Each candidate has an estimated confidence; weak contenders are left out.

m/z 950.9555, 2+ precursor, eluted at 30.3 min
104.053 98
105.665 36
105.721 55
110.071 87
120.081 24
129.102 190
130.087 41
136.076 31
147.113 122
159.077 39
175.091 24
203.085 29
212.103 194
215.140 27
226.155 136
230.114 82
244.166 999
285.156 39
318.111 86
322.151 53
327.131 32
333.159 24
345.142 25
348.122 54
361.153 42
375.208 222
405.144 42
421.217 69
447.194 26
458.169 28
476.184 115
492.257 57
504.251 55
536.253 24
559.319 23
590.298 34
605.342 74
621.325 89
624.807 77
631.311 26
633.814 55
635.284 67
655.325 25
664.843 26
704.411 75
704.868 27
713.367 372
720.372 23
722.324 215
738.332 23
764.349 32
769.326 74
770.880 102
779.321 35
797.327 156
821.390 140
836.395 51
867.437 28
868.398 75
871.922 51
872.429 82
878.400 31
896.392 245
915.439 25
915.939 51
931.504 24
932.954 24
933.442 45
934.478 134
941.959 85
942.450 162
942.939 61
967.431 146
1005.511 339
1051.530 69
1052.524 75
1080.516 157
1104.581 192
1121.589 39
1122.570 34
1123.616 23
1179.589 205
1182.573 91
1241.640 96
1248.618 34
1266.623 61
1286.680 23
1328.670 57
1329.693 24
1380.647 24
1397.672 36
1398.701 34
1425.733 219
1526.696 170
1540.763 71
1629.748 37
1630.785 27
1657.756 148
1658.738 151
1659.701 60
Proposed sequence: ASAMDPSHVALVSMEMPK
Posterior probability: 0.99
Modifications: none | Precursor error: +3.8 ppm | Cleavages seen: 17 of 17 | Species: Methanococcus maripaludis | Order not shown by the fragments: none
Fragment annotation: y2 = 244.17 | y13^2 = 713.37 | y9 = 1005.51 | b9 = 896.39 | y3 = 375.21 | y13 = 1425.73 | y6 = 722.32 | b12 = 1179.59 | b3-18 = 212.10 | y10 = 1104.58 | y1-18 = 129.10 | b15 = 1526.70 | parent-17^2 = 942.45 | b11 = 1080.52 | b8 = 797.33 | b16 = 1657.76 | b10 = 967.43 | y7 = 821.39 | y2-18 = 226.16 | y8 = 934.48 | y1 = 147.11 | b5 = 476.18 | y14^2 = 770.88 | Imm-M = 104.05 | y11 = 1241.64 | y11^2 = 621.33 | Imm-H = 110.07 | int(AMD) = 318.11 | parent-18^2 = 941.96 | b3 = 230.11 | y16^2 iso1 = 872.43 | b13-18^2 = 624.81 | a9 = 868.40 | a11 = 1052.52 | int(PSHVAL) = 605.34 | y14 = 1540.76 | int(PSHV) = 421.22 | y5 = 635.28 | b13 = 1266.62 | int(PSHVA) = 492.26 | y12 = 1328.67 | b13^2 = 633.81 | y4 = 504.25 | int(SME) = 348.12 | int(PSH) = 322.15 | y15^2 = 836.40 | y17^2 iso1 = 915.94 | y16^2 = 871.92 | int(SAMD) = 405.14 | b4 = 361.15 | y1-17 = 130.09 | b2 = 159.08 | a16 = 1629.75 | b14 = 1397.67 | b8-18 = 779.32 | b12^2 = 590.30 | b13-18 = 1248.62 | int(AM) = 203.09 | b5-18 = 458.17 | y12^2 = 664.84 | int(VSME) = 447.19 | y17^2 = 915.44 | int(AM-28) = 175.09 | a4 = 333.16

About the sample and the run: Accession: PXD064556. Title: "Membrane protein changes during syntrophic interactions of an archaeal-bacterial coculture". Species in the dataset: Nitratidesulfovibrio vulgaris str. Hildenborough and Methanococcus maripaludis S2. Conditions of this sample: treatment: monoculture; material: whole cells; medium: CCMA medium, anaerobic, 37 °C; time: stationary phase. Enzyme: trypsin. Peptides were fragmented with HCD and the spectra were recorded on Orbitrap Exploris 480.